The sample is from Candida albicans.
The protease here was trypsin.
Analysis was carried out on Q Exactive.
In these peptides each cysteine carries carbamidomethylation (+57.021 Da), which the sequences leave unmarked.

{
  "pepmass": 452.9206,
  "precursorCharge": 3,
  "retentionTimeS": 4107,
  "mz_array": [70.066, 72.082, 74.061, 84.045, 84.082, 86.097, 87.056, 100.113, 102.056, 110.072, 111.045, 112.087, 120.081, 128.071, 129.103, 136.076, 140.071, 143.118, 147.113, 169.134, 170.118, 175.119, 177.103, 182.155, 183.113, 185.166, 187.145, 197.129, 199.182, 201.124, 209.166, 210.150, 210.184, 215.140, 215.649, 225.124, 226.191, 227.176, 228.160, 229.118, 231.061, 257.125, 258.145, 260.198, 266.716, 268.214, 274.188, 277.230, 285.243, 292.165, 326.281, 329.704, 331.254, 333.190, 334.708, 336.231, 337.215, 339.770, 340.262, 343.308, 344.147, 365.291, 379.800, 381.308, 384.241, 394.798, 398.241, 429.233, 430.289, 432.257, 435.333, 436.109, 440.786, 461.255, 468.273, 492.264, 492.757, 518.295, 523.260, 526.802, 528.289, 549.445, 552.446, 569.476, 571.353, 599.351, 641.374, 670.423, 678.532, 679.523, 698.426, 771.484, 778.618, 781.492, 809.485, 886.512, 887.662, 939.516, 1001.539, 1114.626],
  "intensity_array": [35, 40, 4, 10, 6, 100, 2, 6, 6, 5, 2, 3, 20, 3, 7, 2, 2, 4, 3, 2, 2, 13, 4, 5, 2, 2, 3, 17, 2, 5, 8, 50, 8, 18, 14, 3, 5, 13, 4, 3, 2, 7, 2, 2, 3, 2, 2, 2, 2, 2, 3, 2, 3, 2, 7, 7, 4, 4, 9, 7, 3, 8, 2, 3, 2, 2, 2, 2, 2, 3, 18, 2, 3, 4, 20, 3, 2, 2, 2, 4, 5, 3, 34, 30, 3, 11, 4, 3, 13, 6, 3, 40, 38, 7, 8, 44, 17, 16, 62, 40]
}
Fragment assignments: {"86.097": "immonium L/I", "1001.539": "y8", "886.512": "y7", "1114.626": "y9", "72.082": "immonium V", "771.484": "y6", "215.140": "a2", "215.649": "y3^2", "175.119": "y1", "227.176": "internal-IL", "84.045": "immonium E-H2O", "102.056": "a1", "201.124": "internal-LD-CO", "528.289": "y4-NH3", "641.374": "y5-NH3", "229.118": "internal-LD", "225.124": "b2-H2O", "112.087": "immonium R-NH3", "344.147": "internal-LDD", "492.264": "y8-H2O^2", "430.289": "y3", "199.182": "internal-IL-CO", "274.188": "y2", "329.704": "y5^2", "492.757": "y8-NH3^2", "231.061": "internal-DD"}
Likeliest peptide: EILDDILDRVR
How sure: near certain, 99%
Calculated monoisotopic mass: 1355.7409 Da
Precursor mass error: -0.7 ppm
Intensity explained: 44%
Bonds covered: 8 of 10
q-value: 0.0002
From protein: Tubulin alpha chain (TUB1, P87066)
Residues: 114-124
Organism: Candida albicans
Order taken from the database: E1-I2, L7-D8